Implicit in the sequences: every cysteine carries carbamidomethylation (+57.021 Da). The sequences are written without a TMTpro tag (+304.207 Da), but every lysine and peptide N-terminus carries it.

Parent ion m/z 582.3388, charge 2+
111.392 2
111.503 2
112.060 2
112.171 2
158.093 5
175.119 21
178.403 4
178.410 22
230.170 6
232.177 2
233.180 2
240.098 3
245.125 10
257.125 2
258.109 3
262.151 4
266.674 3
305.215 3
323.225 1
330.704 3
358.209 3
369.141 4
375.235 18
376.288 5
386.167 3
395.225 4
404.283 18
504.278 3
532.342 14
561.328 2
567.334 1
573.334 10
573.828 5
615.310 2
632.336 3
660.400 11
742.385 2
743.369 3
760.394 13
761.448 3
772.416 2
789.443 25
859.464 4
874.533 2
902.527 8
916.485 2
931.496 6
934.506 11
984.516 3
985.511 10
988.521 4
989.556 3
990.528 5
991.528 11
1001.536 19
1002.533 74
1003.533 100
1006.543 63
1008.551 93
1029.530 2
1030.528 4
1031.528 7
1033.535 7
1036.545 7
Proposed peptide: VQQELSR, 0.90
Modifications: only the fixed ones
Elemental formula: C43[13C]7H87N13[15N]2O16
Precursor error: -0.0 ppm
Cleavages seen: 6 of 6
Fragment annotation: 175.119 y_1 | 262.151 y_2 | 375.235 y_3 | 504.278 y_4 | 632.336 y_5 | 760.394 y_6 | 404.283 b_1 | 532.342 b_2 | 660.400 b_3 | 789.443 b_4 | 902.527 b_5 | 989.556 b_6 | 158.093 y_1-NH3 | 245.125 y_2-NH3 | 358.209 y_3-NH3 | 615.310 y_5-NH3 | 742.385 y_6-H2O | 743.369 y_6-NH3 | 772.416 b_4-NH3 | 376.288 a_1 | 761.448 a_4 | 874.533 a_5 | 573.334 parent-H2O++ | 573.828 parent-NH3++ | 386.167 internal QQE | 305.215 intact tag

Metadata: This sample is of Homo sapiens origin. Recorded for this sample: strain: HCT116; material: cell lysate; extract: soluble fraction after 48-58 °C heat gradient; multiplexed treatments: water control, O-acetyl-ADP-ribose, ADP-ribose, nicotinamide, NAD, AMP (1 mM each). The proteins were cleaved with trypsin. Measured on Orbitrap Fusion Lumos (HCD).